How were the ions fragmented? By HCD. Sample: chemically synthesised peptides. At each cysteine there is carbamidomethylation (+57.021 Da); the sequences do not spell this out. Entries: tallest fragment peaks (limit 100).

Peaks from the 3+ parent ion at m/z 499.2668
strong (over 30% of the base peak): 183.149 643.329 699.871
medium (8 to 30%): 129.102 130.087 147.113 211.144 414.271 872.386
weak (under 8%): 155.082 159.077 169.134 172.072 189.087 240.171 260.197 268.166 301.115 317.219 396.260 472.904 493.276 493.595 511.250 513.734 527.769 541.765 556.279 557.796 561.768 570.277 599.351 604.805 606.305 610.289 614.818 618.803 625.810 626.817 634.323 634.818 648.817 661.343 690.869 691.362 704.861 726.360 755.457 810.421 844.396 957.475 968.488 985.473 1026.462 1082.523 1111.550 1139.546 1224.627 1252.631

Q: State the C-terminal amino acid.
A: Lysine [K].

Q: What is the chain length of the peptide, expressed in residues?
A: 14 residues long.

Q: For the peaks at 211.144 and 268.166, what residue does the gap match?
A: The observed gap, 57.022, agrees with the residue mass of glycine (G), 57.021.

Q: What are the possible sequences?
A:
1) PLGNETERGQPGLK | 0.99

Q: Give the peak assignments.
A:
y1 +K	147.113
y2 +L	260.197
y3 +G	317.219
y4 +P	414.271
y6 +GQ	599.351
y7 +R	755.457
y9++ +TE	493.276
y10++ +E	557.796
y11++ +N	614.818
y12++ +G	643.329
y13++ +L	699.871
b2 +PL	211.144
b3 +G	268.166
b5 +NE	511.250
b10	1082.523
b10++	541.765
b12++ +PG	618.803
y1-H2O	129.102
y1-NH3	130.087
y4-H2O	396.260
y11-NH3++	606.305
y12-H2O++	634.323
y12-NH3++	634.818
y13-H2O++	690.869
y13-NH3++	691.362
b12-NH3++	610.289
a2	183.149
a3	240.171
p-NH3+++	493.595
int(PG)	155.082
int(GN)	172.072
int(GNE)	301.115

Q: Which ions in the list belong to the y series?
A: y1, y2, y3, y4, y6, y7, y9, y10, y11, y12 and y13.

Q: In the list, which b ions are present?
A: b2, b3, b5, b10 and b12.

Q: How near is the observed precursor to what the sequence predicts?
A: The calculated m/z equals 499.2670; accordingly, the error equals -0.3 ppm.

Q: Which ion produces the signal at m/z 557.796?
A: Ion y10++ is the peak at m/z 557.796: the last 10 residues (ETERGQPGLK), charge 2+.